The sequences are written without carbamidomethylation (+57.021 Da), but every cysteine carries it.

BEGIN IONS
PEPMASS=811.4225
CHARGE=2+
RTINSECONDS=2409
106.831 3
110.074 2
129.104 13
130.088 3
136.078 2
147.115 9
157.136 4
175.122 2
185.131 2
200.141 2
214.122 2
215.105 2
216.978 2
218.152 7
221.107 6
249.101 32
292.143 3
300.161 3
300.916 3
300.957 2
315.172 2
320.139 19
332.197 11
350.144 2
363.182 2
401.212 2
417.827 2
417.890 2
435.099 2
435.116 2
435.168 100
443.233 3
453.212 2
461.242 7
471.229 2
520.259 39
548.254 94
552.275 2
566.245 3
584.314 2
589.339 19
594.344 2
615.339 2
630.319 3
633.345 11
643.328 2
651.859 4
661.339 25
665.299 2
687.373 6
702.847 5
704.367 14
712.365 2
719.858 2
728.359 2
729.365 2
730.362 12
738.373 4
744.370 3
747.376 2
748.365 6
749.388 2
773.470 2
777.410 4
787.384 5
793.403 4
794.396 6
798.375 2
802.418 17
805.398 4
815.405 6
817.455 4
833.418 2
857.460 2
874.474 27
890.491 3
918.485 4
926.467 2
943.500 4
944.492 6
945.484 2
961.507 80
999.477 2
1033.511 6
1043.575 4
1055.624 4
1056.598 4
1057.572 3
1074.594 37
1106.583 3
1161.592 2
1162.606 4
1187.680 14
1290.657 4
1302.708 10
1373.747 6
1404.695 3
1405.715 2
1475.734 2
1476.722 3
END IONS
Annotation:
| m/z | ion |
|---|---|
| 147.12 | y1 +K |
| 218.15 | y2 +A |
| 332.20 | y3 +N |
| 461.24 | y4 +E |
| 589.34 | y5 +K |
| 704.37 | y6 +D |
| 817.46 | y7 +I |
| 874.47 | y8 +G |
| 961.51 | y9 +S |
| 1074.59 | y10 +I |
| 1187.68 | y11 +L |
| 594.34 | y11^2 |
| 1302.71 | y12 +D |
| 651.86 | y12^2 |
| 1373.75 | y13 +A |
| 687.37 | y13^2 |
| 249.10 | b2 +[-17.0265]-QH |
| 320.14 | b3 +A |
| 435.17 | b4 +D |
| 548.25 | b5 +L |
| 661.34 | b6 +I |
| 748.37 | b7 +S |
| 805.40 | b8 +G |
| 918.49 | b9 +I |
| 1033.51 | b10 +D |
| 1290.66 | b12 +KE |
| 1404.70 | b13 +N |
| 702.85 | b13^2 |
| 1475.73 | b14 +A |
| 738.37 | b14^2 |
| 129.10 | y1-H2O |
| 130.09 | y1-NH3 |
| 200.14 | y2-H2O |
| 315.17 | y3-NH3 |
| 443.23 | y4-H2O |
| 943.50 | y9-H2O |
| 1057.57 | y10-NH3 |
| 643.33 | b6-H2O |
| 730.36 | b7-H2O |
| 787.38 | b8-H2O |
| 729.37 | b14-H2O^2 |
| 221.11 | a2 |
| 292.14 | a3 |
| 520.26 | a5 |
| 633.35 | a6 |
| 890.49 | a9 |
| 802.42 | parent-H2O^2 |
| 300.16 | ADL internal |
| 110.07 | immonium H |
Sequence: [-17.0265]-QHADLISGIDKENAK (prob. 0.99)
Chemical formula: C69H112N20O25 | Precursor mass error: +12.1 ppm | Share of listed intensity explained: 84% | Cleavages seen: 13 of 14 | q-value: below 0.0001 | Neutral mass: 1620.830 Da

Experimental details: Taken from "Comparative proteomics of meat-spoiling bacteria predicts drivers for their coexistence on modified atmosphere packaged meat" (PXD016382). Enzyme used for proteolysis: trypsin. For these measurements the instrument was Q Exactive HF-X and fragmentation was done by HCD.